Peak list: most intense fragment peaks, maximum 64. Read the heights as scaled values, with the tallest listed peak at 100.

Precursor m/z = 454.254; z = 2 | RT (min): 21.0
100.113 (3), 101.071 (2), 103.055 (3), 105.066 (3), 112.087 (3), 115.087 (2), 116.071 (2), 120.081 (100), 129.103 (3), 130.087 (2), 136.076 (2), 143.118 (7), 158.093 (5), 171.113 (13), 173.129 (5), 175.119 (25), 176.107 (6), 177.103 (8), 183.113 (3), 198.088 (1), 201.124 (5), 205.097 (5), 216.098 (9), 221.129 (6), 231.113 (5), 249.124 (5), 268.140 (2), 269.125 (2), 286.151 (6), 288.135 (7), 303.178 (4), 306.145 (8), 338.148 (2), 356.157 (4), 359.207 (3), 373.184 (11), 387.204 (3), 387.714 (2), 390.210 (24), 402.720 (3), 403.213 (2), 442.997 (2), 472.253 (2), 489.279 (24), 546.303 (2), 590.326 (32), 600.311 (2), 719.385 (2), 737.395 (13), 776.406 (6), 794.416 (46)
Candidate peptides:
  IGFTVSQR: firm
Explained intensity: 87%; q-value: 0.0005; Neutral mass: 906.493 Da; Stretches of unproven order: none
Interpreted peaks:
101.071: Imm-Q
112.087: Imm-R-NH3
120.081: Imm-F
143.118: a2
158.093: y1-NH3
171.113: b2
173.129: internal TV-CO
175.119: y1
177.103: internal GF-CO
183.113: internal TV-H2O
198.088: internal SQ-H2O
201.124: internal TV
205.097: internal GF
216.098: internal SQ
221.129: internal FT-CO
231.113: internal FT-H2O
249.124: internal FT
286.151: y2-NH3
288.135: internal GFT-H2O
303.178: y2
306.145: internal GFT
373.184: y3-NH3
390.210: y3
472.253: y4-NH3
489.279: y4
590.326: y5
719.385: y6-H2O
737.395: y6
776.406: y7-H2O
794.416: y7

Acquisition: Digestion protease: trypsin. The experiment used Q Exactive as its mass spectrometer.